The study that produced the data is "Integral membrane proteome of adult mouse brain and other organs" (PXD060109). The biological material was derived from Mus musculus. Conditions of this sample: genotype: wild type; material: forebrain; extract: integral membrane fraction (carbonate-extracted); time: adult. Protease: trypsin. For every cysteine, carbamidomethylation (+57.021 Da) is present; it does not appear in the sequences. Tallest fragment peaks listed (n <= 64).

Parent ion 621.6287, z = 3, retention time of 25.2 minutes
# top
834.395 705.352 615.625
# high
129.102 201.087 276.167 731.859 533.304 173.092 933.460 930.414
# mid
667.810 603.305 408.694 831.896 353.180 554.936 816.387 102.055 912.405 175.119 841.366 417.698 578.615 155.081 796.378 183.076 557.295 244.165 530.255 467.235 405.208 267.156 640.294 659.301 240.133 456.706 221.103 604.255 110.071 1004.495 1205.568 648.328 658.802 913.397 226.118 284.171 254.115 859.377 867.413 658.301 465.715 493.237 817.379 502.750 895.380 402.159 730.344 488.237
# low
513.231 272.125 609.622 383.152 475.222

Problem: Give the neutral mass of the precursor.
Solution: Result 1861.864 Da; calc: (m/z − 1.00728) × 3.

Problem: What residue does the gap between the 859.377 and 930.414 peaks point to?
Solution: gap=71.037; residue=alanine (A); residue mass=71.037

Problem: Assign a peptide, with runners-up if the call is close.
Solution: EAAEKESNAVEGDKETR - 99%

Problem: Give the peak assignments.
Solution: [(102.055, "a1"), (173.092, "a2"), (175.119, "y1"), (183.076, "b2-H2O"), (201.087, "b2"), (254.115, "b3-H2O"), (267.156, "y4 2+"), (272.125, "b3"), (276.167, "y2"), (353.180, "y6 2+"), (383.152, "b4-H2O"), (402.159, "int(ESNA)"), (405.208, "y3"), (408.694, "y7-H2O 2+"), (417.698, "y7 2+"), (456.706, "b9-H2O 2+"), (465.715, "b9 2+"), (467.235, "y8 2+"), (502.750, "y9 2+"), (533.304, "y4"), (554.936, "y15 3+"), (578.615, "y16 3+"), (615.625, "precursor-H2O 3+"), (640.294, "b6-H2O"), (648.328, "y5"), (658.301, "b6"), (658.802, "y12-H2O 2+"), (659.301, "y12-NH3 2+"), (667.810, "y12 2+"), (705.352, "y6"), (731.859, "y13 2+"), (796.378, "y14 2+"), (816.387, "y7-H2O"), (831.896, "y15 2+"), (834.395, "y7"), (841.366, "b8-H2O"), (859.377, "b8"), (867.413, "y16 2+"), (912.405, "b9-H2O"), (913.397, "b9-NH3"), (930.414, "b9"), (933.460, "y8"), (1004.495, "y9"), (1205.568, "y11")]